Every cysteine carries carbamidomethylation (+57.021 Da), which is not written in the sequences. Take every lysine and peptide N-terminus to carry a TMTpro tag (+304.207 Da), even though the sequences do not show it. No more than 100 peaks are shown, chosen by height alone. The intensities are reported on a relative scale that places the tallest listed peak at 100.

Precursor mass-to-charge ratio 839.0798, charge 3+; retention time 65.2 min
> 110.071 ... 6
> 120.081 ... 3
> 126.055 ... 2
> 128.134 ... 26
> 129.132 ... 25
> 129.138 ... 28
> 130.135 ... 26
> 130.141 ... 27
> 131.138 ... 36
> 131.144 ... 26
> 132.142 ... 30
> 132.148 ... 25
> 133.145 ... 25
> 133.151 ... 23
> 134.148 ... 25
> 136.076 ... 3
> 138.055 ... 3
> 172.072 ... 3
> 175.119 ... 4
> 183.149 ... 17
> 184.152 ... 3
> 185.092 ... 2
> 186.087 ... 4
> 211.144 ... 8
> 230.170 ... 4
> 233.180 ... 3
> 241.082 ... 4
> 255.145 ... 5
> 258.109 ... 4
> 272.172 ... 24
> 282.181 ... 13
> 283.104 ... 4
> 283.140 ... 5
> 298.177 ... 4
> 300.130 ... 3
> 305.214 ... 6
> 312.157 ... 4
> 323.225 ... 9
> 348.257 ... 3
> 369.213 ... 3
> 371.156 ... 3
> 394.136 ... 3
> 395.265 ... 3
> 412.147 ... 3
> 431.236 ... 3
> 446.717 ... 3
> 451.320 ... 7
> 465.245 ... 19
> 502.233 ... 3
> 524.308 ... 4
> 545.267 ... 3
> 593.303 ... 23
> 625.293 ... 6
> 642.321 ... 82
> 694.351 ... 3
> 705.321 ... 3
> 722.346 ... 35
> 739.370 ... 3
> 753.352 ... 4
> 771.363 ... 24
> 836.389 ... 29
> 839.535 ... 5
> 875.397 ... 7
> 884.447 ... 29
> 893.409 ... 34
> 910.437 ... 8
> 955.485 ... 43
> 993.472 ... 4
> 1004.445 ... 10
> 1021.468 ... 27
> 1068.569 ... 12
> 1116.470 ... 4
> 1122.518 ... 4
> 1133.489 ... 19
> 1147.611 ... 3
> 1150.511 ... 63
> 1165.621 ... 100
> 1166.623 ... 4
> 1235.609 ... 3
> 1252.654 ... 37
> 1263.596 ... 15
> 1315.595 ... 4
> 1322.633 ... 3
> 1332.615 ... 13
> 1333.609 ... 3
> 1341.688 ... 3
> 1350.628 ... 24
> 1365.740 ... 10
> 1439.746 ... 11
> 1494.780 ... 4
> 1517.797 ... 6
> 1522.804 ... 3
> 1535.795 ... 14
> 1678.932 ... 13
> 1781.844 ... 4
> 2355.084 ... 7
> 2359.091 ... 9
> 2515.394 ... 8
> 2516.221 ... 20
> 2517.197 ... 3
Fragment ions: 175.119 = y1 +R, 272.172 = y2 +P, 545.267 = y5 +GSE, 642.321 = y6 +P, 771.363 = y7 +E, 884.447 = y8 +L, 955.485 = y9 +A, 1068.569 = y10 +I, 1165.621 = y11 +P, 1252.654 = y12 +S, 1365.740 = y13 +L, 1494.780 = y14 +E, 465.245 = b1 +C, 593.303 = b2 +Q, 722.346 = b3 +E, 836.389 = b4 +N, 893.409 = b5 +G, 1021.468 = b6 +Q, 1150.511 = b7 +E, 1263.596 = b8 +L, 1350.628 = b9 +S, 255.145 = y2-NH3, 625.293 = y6-NH3, 753.352 = y7-H2O, 1147.611 = y11-H2O, 705.321 = b3-NH3, 875.397 = b5-H2O, 1004.445 = b6-NH3, 1133.489 = b7-NH3, 1332.615 = b9-H2O, 694.351 = a3, 993.472 = a6, 1122.518 = a7, 1322.633 = a9, 172.072 = int(NG), 183.149 = int(PI-CO), 185.092 = int(SP), 186.087 = int(GQ), 211.144 = int(PI), 258.109 = int(QE), 282.181 = int(PIA), 298.177 = int(LSP), 300.130 = int(NGQ), 369.213 = int(SPIA), 371.156 = int(EPGS), 395.265 = int(PIAL), 524.308 = int(PIALE), 305.214 = cleaved tag, 128.134 = reporter ion, 129.132 = reporter ion, 129.138 = reporter ion, 130.135 = reporter ion, 130.141 = reporter ion, 131.138 = reporter ion, 131.144 = reporter ion, 132.142 = reporter ion, 132.148 = reporter ion, 133.145 = reporter ion, 133.151 = reporter ion, 134.148 = reporter ion, 184.152 = int(PI-CO) iso1, 1166.623 = y11 iso1, 1333.609 = b9-H2O iso1
Candidate peptides:
  CQENGQELSPIALEPGSEPR [high]
Modified residues: only the fixed ones | Monoisotopic mass: 2514.2345 Da | Source protein: Ubiquitin carboxyl-terminal hydrolase 19 (Usp19, Q6J1Y9)

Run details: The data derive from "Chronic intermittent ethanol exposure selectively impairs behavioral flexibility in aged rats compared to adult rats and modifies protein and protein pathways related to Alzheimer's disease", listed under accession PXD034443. Biological source: Rattus norvegicus. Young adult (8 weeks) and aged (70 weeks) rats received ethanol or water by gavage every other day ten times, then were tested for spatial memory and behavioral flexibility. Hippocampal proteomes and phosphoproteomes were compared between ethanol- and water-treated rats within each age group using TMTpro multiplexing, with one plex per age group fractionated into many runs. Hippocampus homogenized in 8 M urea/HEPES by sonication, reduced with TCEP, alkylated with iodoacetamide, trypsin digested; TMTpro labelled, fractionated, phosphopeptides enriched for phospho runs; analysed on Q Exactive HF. The sample: material: hippocampus; time: aged (70 weeks old at start); tmt mix: ethanol gavage and water gavage rats; fraction: 10. The digest was prepared with trypsin. MS instrument: Q Exactive HF.